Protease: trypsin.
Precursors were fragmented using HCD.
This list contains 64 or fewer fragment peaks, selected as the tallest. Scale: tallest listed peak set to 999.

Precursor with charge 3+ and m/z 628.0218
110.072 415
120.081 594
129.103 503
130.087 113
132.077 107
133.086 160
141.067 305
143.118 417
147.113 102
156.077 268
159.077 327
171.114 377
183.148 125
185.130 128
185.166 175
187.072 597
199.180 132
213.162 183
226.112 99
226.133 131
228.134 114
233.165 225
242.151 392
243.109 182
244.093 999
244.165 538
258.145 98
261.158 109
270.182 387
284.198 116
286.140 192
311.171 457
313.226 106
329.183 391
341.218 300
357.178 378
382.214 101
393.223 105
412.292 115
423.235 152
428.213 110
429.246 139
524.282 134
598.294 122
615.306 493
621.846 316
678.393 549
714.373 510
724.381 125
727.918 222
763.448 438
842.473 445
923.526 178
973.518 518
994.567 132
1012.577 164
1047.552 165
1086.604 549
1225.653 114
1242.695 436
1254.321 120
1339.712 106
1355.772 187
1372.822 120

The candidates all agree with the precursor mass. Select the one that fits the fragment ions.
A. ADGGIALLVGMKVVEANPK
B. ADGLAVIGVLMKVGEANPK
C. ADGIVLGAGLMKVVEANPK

Choice B, ADGLAVIGVLMKVGEANPK.

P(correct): 0.99
Peaks accounted for: y1-H2O+ at 129.103, y1-NH3+ at 130.087, int. GL-CO at 143.118, y1+ at 147.113, a2+ at 159.077, int. GL at 171.114, int. LA at 185.130, int. VI-CO at 185.166, b2+ at 187.072, int. VI at 213.162, int. GLA at 242.151, b3+ at 244.093, y2+ at 244.165, int. VIG at 270.182, int. LAV at 284.198, int. DGL at 286.140, a4+ at 329.183, int. GLAV at 341.218, b4+ at 357.178, b5+ at 428.213, y4+ at 429.246, y6-NH3+ at 598.294, y6+ at 615.306, y12++ at 621.846, y13++ at 678.393, y7+ at 714.373, y14++ at 727.918, y15++ at 763.448, y8+ at 842.473, y9+ at 973.518, y10+ at 1086.604, y12-NH3+ at 1225.653, y12+ at 1242.695, y13+ at 1355.772